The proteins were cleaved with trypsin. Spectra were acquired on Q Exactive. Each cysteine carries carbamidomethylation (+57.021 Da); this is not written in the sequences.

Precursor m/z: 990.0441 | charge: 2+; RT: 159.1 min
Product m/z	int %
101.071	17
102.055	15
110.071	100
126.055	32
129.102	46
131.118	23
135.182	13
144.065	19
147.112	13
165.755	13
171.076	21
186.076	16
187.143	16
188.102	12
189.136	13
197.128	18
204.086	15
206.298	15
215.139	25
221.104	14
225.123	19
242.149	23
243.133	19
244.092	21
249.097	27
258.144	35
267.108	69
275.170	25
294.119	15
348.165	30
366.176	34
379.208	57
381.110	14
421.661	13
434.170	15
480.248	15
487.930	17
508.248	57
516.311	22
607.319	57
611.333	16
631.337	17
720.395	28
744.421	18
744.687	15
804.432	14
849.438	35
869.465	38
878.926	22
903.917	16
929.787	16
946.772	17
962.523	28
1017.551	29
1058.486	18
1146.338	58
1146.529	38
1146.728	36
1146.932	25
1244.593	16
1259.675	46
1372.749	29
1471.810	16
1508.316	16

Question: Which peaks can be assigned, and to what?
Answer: H immonium 110.07, int(HE) 267.11, b3 379.21, b5 607.32, b4 508.25, y1-H2O 129.10, y11 1259.68, y15++ 869.47, b7 849.44, y2-NH3 258.14, int(HEV) 366.18, int(HEV-H2O) 348.17, y12 1372.75, y9 1017.55, b6 720.40, b8 962.52, int(HE-H2O) 249.10, int(LT) 215.14, y2 275.17, b2 242.15, y4 516.31, int(DQ) 244.09, int(IE) 243.13, b2-NH3 225.12, int(LT-H2O) 197.13, y6 744.42, Q immonium 101.07, y5 631.34, int(LT-CO) 187.14, E immonium 102.06, y1 147.11

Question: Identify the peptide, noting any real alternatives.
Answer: LQHEVIELTATIDQLQK
Est. probability: 99%

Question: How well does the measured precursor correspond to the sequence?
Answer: +0.1 ppm, based on a calculated m/z of 990.0440.